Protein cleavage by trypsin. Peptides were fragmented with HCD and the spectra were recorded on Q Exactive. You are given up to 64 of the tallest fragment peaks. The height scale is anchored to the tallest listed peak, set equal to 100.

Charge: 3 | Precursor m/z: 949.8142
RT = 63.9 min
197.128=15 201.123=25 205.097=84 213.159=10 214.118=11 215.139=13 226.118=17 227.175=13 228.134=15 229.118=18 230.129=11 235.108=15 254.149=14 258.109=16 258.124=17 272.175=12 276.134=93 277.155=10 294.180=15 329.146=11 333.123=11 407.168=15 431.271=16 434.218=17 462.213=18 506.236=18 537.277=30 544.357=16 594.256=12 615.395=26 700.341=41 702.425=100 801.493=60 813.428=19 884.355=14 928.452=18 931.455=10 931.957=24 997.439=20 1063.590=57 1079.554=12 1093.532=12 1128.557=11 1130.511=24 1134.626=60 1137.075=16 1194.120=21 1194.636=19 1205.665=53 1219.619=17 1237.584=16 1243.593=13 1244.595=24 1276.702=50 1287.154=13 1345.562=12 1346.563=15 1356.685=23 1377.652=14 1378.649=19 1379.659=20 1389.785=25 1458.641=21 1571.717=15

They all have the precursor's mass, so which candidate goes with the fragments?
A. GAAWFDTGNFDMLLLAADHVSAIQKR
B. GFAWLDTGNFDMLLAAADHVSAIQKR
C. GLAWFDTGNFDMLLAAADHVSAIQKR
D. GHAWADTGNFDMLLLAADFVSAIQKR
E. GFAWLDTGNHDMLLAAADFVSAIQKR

Answer: E, GFAWLDTGNHDMLLAAADFVSAIQKR. Matched b and y ions per candidate: 5 for A, 10 for B, 7 for C, 8 for D and 18 for E.

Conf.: almost certain
Fragment assignments:
431.271 y3 +QKR
544.357 y4 +I
615.395 y5 +A
702.425 y6 +S
801.493 y7 +V
1063.590 y9 +DF
1134.626 y10 +A
1205.665 y11 +A
1276.702 y12 +A
1389.785 y13 +L
1079.554 y20++
1137.075 y21++ +D
205.097 b2 +GF
276.134 b3 +A
462.213 b4 +W
1345.562 b12
1458.641 b13 +L
1571.717 b14 +L
1128.557 y21-NH3++
258.124 b3-H2O
434.218 a4
201.123 int(LD-CO)
214.118 int(AAA)
227.175 int(LL)
229.118 int(LD)
258.109 int(AAD)
329.146 int(AAAD)
1346.563 b12 iso1